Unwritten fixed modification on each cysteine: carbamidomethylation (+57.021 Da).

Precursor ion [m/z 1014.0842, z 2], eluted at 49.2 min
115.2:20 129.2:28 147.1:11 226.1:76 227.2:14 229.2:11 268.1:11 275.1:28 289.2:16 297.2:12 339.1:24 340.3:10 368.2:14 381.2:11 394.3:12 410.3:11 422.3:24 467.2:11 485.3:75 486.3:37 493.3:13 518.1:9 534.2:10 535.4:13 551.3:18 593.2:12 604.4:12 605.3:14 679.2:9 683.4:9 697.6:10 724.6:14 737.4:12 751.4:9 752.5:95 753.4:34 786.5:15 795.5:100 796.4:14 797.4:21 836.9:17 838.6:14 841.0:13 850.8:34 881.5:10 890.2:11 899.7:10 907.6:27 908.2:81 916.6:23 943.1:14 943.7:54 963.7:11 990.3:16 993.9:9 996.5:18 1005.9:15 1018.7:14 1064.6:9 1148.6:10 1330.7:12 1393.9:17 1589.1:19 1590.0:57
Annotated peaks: y1 +K (147.1), y2 +K (275.1), y4 +PI (485.3), y7 +PAV (752.5), y10 +ALQ (1064.6), y15 (1589.1), y15++ (795.5), y17++ +PQ (907.6), y18++ +A (943.1), b10 (963.7), y4-H2O (467.2), b5-NH3 (422.3), b6-H2O (518.1), a2 (115.2), prec-NH3++ (1005.9), y7 isotope (753.4)
Proposed peptide: AAAPQPVAQEALQPAVPIKK
Confidence: 90%
Elemental formula: C92H155N25O26 | Calculated mass: 2026.1575 Da | Error: -1.8 ppm | Explained intensity: 35% | Bond coverage: 8 of 19 | Protein: Transcriptional regulatory protein mucR (mucR, A0A2N9AZ28) | Protein positions: 60-79

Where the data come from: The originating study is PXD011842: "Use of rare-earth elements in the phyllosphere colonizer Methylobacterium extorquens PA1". Species: Methylorubrum extorquens PA1. The sample: strain: PA1; material: bacterial cells. Digestion: trypsin. Setup: Orbitrap Fusion, HCD. Expect fragment mass errors of up to 0.5 m/z.